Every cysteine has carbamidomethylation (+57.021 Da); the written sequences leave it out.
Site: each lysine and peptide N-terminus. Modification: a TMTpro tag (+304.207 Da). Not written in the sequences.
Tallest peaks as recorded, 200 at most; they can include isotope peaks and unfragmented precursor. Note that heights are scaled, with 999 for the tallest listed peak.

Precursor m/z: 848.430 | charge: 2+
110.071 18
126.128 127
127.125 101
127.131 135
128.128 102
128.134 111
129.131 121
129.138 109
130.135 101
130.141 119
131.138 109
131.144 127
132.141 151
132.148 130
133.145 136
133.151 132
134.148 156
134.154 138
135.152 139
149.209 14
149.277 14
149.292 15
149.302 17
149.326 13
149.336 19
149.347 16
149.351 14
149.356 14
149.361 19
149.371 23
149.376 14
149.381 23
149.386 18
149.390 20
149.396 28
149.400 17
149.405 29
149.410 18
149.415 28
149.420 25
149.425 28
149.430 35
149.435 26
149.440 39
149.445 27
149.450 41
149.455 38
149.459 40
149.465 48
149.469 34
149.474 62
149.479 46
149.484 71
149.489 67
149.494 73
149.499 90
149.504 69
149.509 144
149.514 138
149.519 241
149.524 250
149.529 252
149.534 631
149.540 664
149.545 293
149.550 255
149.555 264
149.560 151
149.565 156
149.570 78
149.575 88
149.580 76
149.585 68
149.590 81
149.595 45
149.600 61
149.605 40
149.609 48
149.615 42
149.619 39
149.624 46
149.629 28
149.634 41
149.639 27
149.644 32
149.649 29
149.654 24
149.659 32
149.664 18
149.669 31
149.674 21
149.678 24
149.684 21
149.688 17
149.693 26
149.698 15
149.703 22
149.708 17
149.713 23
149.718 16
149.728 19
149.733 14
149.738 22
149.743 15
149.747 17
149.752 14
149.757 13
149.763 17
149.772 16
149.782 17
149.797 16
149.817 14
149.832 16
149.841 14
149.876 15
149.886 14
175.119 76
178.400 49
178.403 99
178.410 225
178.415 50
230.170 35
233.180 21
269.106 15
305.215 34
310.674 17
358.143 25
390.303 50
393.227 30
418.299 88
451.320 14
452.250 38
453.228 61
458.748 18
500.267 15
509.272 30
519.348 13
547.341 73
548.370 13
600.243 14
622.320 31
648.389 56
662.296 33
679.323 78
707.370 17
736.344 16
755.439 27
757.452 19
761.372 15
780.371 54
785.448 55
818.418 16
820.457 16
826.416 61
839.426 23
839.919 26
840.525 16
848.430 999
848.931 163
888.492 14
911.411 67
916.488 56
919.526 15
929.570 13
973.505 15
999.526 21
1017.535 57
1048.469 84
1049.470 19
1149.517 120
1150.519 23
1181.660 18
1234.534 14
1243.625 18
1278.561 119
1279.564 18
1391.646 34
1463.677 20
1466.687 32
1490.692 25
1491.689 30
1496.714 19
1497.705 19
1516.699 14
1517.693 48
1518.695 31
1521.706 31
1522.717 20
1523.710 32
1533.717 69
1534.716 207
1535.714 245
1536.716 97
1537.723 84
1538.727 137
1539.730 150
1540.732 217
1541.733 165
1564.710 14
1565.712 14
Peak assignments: y1 +R at 175.12; y3 +MF at 453.23; y5 +PE at 679.32; y6 +T at 780.37; y7 +M at 911.41; y8 +H at 1048.47; y9 +T at 1149.52; y10 +E at 1278.56; b1 +L at 418.30; b2 +E at 547.34; b3 +T at 648.39; b4 +H at 785.45; b5 +M at 916.49; b5^2+ at 458.75; b6 +T at 1017.54; b6^2+ at 509.27; b8 +PE at 1243.63; b8^2+ at 622.32; b10^2+ +MF at 761.37; y5-NH3 at 662.30; b6-H2O at 999.53; b6-H2O^2+ at 500.27; a1 at 390.30; a2 at 519.35; a4 at 757.45; a5 at 888.49; precursor-H2O^2+ at 839.43; precursor-NH3^2+ at 839.92; precursor^2+ at 848.43; imm H at 110.07; tag ion at 305.22; reporter at 126.13; reporter at 127.13; reporter at 127.13; reporter at 128.13; reporter at 128.13; reporter at 129.13; reporter at 129.14; reporter at 130.14; reporter at 130.14; reporter at 131.14; reporter at 131.14; reporter at 132.14; reporter at 132.15; reporter at 133.15; reporter at 133.15; reporter at 134.15; reporter at 134.15; reporter at 135.15; precursor^2+ 13C at 848.93; y8 13C at 1049.47; y9 13C at 1150.52; y10 13C at 1279.56
Proposed sequence: LETHMTPEMFR (90%)
Mods: only the fixed ones; Monoisotopic mass: 1694.8445 Da; Matched intensity: 36%; Bonds covered: 8 of 10; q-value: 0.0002; Source protein: ATP-dependent RNA helicase A (DHX9, Q08211); Position in protein: 785-795; Species: Homo sapiens; Measured neutral mass: 1694.845 Da

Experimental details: Sample: Homo sapiens. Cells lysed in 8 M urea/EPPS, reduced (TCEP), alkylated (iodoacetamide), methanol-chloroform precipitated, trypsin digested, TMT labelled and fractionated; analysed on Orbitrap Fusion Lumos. The enzyme used for digestion was trypsin. Mass spectrometer: Orbitrap Fusion Lumos. Fragmentation method: HCD.